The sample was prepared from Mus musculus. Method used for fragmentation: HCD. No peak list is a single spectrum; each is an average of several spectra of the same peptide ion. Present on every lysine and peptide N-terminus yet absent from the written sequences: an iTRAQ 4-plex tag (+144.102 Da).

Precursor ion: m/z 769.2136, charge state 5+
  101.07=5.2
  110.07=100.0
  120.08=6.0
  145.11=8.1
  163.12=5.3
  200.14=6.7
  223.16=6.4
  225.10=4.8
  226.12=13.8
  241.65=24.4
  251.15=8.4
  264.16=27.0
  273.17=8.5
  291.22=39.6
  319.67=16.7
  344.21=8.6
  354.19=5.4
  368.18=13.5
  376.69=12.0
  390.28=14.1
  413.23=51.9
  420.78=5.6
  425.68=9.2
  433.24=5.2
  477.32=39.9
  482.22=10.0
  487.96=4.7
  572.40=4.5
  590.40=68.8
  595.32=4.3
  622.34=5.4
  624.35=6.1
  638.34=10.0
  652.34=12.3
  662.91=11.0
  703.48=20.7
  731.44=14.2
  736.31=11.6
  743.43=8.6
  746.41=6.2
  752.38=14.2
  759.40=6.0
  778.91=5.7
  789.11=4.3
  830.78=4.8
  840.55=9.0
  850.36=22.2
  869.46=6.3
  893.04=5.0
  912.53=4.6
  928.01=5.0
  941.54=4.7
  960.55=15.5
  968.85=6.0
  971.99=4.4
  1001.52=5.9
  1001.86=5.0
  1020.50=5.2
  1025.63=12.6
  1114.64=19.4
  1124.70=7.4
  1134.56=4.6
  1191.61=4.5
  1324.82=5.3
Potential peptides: {"QAS(ph)PQNLGSSGLLHPQMSPLLHSLVGQHILSVK": "very high, 99%"}
Modifications: phosphorylation on S3 | Formula: C161[13C]6H278N47[15N]2O50PS | Share of listed intensity explained: 73% | Protein: Multifunctional protein CAD (Cad, B2RQC6) | Protein positions: 1898-1930 | Taxon: Mus musculus | Order taken from the database: S3-Q5, S10-L13, P15-S18, P19-L20, S23-L24, G26-Q27
Peak annotations:
* 101.07 = Q immonium
* 110.07 = H immonium
* 145.11 = cleaved tag
* 223.16 = int(LH-CO)
* 225.10 = int(HS)
* 226.12 = int(PQ)
* 251.15 = int(LH)
* 273.17 = b1+
* 291.22 = y1+
* 344.21 = b2+
* 390.28 = y2+
* 413.23 = b3-H3PO4+
* 420.78 = y6++
* 477.32 = y3+
* 487.96 = y12+++
* 572.40 = y4-H2O+
* 590.40 = y4+
* 638.34 = b5-H3PO4+
* 662.91 = y11++
* 703.48 = y5+
* 731.44 = y12++
* 736.31 = b5+
* 743.43 = y19+++
* 752.38 = b6-H3PO4+
* 789.11 = y20+++
* 840.55 = y6+
* 850.36 = b6+
* 893.04 = y15++
* 912.53 = y24+++
* 941.54 = y25+++
* 960.55 = y26+++
* 1001.52 = b27+++
* 1001.86 = b27+++ iso1
* 1025.63 = y8+
* 1114.64 = y19++
* 1124.70 = y9+
* 1134.56 = b20++
* 1324.82 = y11+